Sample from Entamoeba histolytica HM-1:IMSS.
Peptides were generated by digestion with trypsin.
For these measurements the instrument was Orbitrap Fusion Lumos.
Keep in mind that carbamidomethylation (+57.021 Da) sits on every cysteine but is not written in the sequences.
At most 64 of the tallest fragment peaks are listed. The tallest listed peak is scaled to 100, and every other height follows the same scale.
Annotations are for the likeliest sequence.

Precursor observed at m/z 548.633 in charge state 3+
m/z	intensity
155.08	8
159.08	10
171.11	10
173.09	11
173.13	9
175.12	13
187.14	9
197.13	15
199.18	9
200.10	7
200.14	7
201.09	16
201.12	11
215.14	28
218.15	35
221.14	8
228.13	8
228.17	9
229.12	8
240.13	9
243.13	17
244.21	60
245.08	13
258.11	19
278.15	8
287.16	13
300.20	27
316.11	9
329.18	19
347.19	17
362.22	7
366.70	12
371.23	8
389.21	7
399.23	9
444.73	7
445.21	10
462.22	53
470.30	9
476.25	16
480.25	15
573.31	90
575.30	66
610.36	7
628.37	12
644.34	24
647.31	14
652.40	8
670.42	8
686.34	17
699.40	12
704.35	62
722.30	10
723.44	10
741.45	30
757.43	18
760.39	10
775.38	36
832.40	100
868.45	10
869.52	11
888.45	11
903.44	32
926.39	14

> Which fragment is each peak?
ion	m/z
y2 +AK	218.15
y3 +E	347.19
y4 +D	462.22
y5 +I	575.30
y6 +E	704.35
y7 +A	775.38
y8 +G	832.40
y9 +A	903.44
y13^2+	644.34
b2 +VK	228.17
b4 +EI	470.30
b7 +LSA	741.45
b7^2+	371.23
y2-18	200.14
y2-17	201.12
y3-18	329.18
y6-18	686.34
b6-18	652.40
b7-18	723.44
b7-18^2+	362.22
internal SA	159.08
internal AE-28	173.09
internal AAG	200.10
internal AE	201.09
internal ID	229.12
internal DE	245.08
internal GAE	258.11
internal DEA	316.11

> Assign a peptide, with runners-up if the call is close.
VKEILSAAGAEIDEAK [99%]
Probably mixed in: LEKEM[Oxidation]IQLAPPTMK (3+), giving b2 243.13, y2 278.15, y4 476.25, y5 573.31, b5 647.31, y7 757.43, b6 760.39, b7 888.45